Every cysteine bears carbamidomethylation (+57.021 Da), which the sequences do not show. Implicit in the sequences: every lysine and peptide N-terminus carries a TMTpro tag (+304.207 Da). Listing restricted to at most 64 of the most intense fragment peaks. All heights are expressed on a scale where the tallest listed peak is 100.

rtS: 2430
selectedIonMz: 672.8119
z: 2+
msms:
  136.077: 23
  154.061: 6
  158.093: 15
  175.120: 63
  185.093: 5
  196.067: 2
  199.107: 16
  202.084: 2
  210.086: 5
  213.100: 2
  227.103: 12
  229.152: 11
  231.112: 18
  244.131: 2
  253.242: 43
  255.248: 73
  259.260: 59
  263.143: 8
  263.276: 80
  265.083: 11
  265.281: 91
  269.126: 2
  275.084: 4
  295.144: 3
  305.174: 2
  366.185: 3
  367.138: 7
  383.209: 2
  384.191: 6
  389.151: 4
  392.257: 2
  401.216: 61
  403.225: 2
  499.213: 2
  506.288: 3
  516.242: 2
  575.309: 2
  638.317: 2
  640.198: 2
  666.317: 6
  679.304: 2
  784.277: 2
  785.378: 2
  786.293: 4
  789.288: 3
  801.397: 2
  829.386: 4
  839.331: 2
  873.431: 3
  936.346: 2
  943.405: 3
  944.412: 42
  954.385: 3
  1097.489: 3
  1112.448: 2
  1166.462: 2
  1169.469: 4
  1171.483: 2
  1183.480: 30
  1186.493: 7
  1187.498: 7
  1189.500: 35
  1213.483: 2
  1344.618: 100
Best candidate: SNCYDPER (confidence 98%)
Theoretical neutral mass: 1343.6101 Da | Precursor mass error: -0.6 ppm | Matched intensity: 36% | Bond coverage: 5 of 7 | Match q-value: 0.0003 | Termini: one end was not made by the enzyme | Stretches of unproven order: S1-N2, P6-E7
Identified fragments: 136.077 (immonium Y) | 158.093 (y1-NH3) | 175.120 (y1) | 383.209 (y3-H2O) | 384.191 (y3-NH3) | 401.216 (y3) | 499.213 (y4-NH3) | 506.288 (b2) | 516.242 (y4) | 638.317 (a3) | 666.317 (b3) | 679.304 (y5) | 829.386 (b4) | 839.331 (y6) | 936.346 (y7-NH3) | 944.412 (b5) | 1344.618 (precursor)

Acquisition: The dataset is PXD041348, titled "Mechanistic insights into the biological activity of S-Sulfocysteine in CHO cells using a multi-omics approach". Sample species: Cricetulus griseus. The enzyme used for digestion was trypsin. MS/MS acquired on timsTOF Pro.